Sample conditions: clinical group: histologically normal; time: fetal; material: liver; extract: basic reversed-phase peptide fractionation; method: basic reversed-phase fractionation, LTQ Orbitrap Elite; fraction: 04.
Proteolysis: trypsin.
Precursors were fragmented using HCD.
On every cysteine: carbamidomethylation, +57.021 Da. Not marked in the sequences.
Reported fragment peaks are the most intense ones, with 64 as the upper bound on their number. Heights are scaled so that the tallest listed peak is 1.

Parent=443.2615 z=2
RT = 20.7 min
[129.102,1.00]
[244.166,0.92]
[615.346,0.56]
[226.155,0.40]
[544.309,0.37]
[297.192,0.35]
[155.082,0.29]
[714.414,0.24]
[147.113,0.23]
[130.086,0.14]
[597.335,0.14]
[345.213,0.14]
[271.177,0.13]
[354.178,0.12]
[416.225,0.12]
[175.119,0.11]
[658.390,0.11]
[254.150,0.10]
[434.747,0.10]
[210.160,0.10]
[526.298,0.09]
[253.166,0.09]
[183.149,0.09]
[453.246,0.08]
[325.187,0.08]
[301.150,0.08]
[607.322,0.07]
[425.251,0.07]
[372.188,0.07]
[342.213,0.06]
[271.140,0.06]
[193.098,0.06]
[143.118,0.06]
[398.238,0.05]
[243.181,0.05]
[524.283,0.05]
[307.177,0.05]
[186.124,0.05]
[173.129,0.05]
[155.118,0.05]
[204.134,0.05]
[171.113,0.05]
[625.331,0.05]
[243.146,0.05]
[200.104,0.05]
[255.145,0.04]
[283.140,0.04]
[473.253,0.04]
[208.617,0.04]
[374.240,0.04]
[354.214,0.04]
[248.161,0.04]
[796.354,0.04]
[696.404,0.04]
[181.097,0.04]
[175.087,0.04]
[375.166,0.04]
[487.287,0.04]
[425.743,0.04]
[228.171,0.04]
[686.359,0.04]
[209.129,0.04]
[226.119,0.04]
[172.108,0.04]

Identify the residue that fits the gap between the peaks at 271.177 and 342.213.
The separation is 71.036, consistent with alanine (A) at residue mass 71.037.

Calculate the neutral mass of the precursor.
Applying (m/z − 1.00728) × 2 yields 884.508 Da.

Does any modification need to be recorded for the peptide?
Modified: yes (carbamylation on the N-terminus).

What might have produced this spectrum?
1) (carb)-KVAGAATPK (near certain, 99%)

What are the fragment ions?
y1-H2O	129.102
y1-NH3	130.086
internal VA-CO	143.118
y1	147.113
internal VA	171.113
b1	172.108
internal AGA	200.104
y2-H2O	226.155
a2	243.181
y2	244.166
b2-H2O	253.166
b2-NH3	254.150
internal AGAA	271.140
b2	271.177
internal GAAT	301.150
b3-NH3	325.187
b3	342.213
y3	345.213
y4-H2O	398.238
precursor-NH3²⁺	434.747
b5-NH3	453.246
y5	487.287
b6-NH3	524.283
y6-H2O	526.298
y6	544.309
y7-H2O	597.335
y7	615.346
b7-NH3	625.331
y8-H2O	696.404
y8	714.414

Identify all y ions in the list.
y1, y2, y3, y5, y6, y7 and y8.